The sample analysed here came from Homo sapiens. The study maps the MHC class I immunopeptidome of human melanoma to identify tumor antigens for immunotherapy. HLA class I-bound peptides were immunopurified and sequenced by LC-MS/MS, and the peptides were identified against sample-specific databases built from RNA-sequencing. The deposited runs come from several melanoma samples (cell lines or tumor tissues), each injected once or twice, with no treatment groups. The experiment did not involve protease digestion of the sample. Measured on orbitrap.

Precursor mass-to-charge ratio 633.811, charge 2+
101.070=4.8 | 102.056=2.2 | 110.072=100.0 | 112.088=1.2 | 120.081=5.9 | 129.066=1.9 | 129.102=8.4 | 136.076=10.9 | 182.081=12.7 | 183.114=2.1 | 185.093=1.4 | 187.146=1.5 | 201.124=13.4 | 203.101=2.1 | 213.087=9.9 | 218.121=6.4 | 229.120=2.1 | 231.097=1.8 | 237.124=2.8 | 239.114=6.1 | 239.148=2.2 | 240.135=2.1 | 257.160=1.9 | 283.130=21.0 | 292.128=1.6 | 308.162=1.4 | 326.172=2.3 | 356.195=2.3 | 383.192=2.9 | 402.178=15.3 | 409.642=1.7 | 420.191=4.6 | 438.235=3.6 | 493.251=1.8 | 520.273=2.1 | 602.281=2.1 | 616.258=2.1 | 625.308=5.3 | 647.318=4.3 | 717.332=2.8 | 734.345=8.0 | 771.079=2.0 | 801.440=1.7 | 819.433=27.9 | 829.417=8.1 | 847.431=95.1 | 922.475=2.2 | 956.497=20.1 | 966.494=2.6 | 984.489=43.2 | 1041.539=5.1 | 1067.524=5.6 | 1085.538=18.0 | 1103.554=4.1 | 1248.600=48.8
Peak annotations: 110.072 [imm H], 847.431 [b7], 984.489 [b8], 819.433 [a7], 283.130 [y2], 956.497 [a8], 1085.538 [b9], 402.178 [y3-H2O], 201.124 [a2], 182.081 [y1], 136.076 [imm Y], 829.417 [b7-H2O], 734.345 [b6], 239.114 [internal-HT], 120.081 [imm F], 1067.524 [b9-H2O], 420.191 [y3], 647.318 [b5], 102.056 [a1], 229.120 [b2], 112.088 [imm R-NH3]
Proposed peptide: EVFRDSLHTY
Conf.: high, 99%
Modifications: none
Chemical formula: C57H83N15O18
Monoisotopic mass: 1265.6041 Da
From protein: Pleckstrin homology domain-containing family A member 6 (PLEKHA6, Q9Y2H5)
Location: 514-523
Protein's organism: Homo sapiens
Observed mass: 1265.607 Da